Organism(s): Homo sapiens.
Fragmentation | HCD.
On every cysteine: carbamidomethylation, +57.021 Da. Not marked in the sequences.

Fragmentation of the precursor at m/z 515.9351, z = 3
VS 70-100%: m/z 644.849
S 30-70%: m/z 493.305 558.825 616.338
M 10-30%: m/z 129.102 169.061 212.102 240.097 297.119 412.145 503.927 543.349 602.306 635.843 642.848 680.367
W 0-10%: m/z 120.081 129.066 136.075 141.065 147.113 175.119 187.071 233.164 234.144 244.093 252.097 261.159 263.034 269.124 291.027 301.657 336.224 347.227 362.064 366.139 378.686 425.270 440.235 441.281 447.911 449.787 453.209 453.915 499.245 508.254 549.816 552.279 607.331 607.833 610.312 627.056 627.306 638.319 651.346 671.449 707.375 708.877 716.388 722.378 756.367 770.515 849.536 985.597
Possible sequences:
  EGAGDMSQVKPVLSK (99%)
Modifications: none | Precursor mass error: -2.2 ppm | Source protein: C-Jun-amino-terminal kinase-interacting protein 3 (MAPK8IP3, Q9UPT6) | Protein's organism: Homo sapiens | Observed mass: 1544.783 Da
Peak labels: 129.066 (internal-GA), 129.102 (y(1)-H2O), 147.113 (y(1)), 169.061 (b(2)-H2O), 187.071 (b(2)), 234.144 (y(2)), 240.097 (b(3)-H2O), 244.093 (internal-AGD), 297.119 (b(4)-H2O), 336.224 (y(6)++), 347.227 (y(3)), 412.145 (b(5)-H2O), 449.787 (y(8)++), 453.915 (y(13)+++), 493.305 (y(9)++), 543.349 (y(5)), 549.816 (y(10)-H2O++), 558.825 (y(10)++), 607.331 (y(11)-H2O++), 607.833 (y(11)-H2O++ 13C), 616.338 (y(11)++), 635.843 (y(12)-H2O++), 644.849 (y(12)++), 671.449 (y(6)), 680.367 (y(13)++), 708.877 (y(14)++), 770.515 (y(7)), 985.597 (y(9))